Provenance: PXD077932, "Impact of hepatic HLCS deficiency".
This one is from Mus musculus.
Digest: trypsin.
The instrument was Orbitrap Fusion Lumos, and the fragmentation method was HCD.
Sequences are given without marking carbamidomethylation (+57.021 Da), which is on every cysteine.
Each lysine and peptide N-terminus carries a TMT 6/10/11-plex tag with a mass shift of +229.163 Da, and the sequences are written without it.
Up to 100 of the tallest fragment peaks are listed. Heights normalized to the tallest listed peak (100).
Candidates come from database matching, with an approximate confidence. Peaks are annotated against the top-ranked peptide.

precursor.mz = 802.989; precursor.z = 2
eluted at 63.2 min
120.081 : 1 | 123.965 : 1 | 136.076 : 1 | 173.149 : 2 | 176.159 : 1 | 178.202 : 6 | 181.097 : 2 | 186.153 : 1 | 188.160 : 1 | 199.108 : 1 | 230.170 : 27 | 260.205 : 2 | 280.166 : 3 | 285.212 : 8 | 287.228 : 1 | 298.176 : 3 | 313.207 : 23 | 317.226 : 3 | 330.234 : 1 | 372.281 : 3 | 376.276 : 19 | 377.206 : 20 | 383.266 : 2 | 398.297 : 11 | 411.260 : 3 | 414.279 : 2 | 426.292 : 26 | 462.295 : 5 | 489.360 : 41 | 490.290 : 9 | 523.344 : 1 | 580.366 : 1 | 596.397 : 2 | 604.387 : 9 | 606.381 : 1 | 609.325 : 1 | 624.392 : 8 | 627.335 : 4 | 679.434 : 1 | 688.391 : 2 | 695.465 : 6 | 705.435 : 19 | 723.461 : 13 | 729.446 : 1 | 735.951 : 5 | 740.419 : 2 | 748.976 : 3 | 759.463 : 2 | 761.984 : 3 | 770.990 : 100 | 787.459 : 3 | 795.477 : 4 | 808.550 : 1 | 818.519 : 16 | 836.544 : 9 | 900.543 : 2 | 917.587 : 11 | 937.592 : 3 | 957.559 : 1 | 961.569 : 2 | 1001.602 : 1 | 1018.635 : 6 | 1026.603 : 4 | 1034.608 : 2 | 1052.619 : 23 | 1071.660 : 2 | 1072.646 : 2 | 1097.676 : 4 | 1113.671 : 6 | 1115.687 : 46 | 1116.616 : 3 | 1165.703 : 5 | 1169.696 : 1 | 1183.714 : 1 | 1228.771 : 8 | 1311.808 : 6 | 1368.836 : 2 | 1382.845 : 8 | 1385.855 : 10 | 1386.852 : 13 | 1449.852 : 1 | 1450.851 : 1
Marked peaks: prec-CH4SO++ 770.990; y8 1115.687; y2 489.360; whole tag 230.170; b2-CH4SO 426.292; b8-CH4SO 1052.619; b1 377.206; y4 705.435; y1 376.276; y5 818.519; b5-CH4SO 723.461; y6 917.587; y3 604.387; b6-CH4SO 836.544; b2 490.290; b4-CH4SO 624.392; y9 1228.771; y7 1018.635; a2 462.295; b9-CH4SO 1165.703; internal PTVITD 627.335; y8-H2O 1097.676; b7-CH4SO 937.592; internal PTV 298.176; b5 787.459; b8 1116.616; internal LPTV 411.260; internal PTV-H2O 280.166; b4 688.391; b6 900.543; a5 759.463; y9-NH3++ 606.381; b3-CH4SO 523.344
Peptide call: M(ox)LPTVITDIK - 99%
Chemical formula: C67[13C]8H131N13[15N]2O20S; Bond coverage: 9 of 9; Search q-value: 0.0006; Source protein: 2-aminomuconic semialdehyde dehydrogenase (Aldh8a1, Q8BH00); Location: 373-382; Protein's organism: Mus musculus; Observed mass: 1603.963 Da; Specificity: one end was not made by the enzyme; Stretches of unproven order: none